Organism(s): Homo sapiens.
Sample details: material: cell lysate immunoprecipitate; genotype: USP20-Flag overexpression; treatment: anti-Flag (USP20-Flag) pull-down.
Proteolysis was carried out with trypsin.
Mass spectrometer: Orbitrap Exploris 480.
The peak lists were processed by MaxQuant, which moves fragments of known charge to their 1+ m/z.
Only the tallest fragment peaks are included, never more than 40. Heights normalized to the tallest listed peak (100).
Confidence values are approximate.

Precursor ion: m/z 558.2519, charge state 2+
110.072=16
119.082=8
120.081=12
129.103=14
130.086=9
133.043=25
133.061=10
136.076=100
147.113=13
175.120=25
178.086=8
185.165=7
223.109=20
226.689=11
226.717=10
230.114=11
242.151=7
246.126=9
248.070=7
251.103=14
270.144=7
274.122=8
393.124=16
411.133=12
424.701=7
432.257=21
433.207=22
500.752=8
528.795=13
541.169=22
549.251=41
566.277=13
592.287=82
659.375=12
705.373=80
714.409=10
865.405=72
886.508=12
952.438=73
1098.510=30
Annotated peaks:
175.120,y1
432.257,y4
592.287,y5
705.373,y6
865.405,y7
433.207,y7^2
952.438,y8
251.103,b2
411.133,b3
393.124,b3-H2O
223.109,a2
549.251,prec-H2O^2
246.126,int C[Carbamidomethyl]L-CO
248.070,int SC[Carbamidomethyl]
274.122,int C[Carbamidomethyl]L
133.043,immonium C(cam)
136.076,immonium Y
Proposed peptide: YSC[Carbamidomethyl]LC[Carbamidomethyl]SAVR (99%)
PTMs: carbamidomethylation on C3 and carbamidomethylation on C5
Calculated mass: 1114.4900 Da
Precursor mass error: -0.6 ppm
Measured neutral mass: 1114.489 Da
Residues whose order the peaks leave open: S6-V8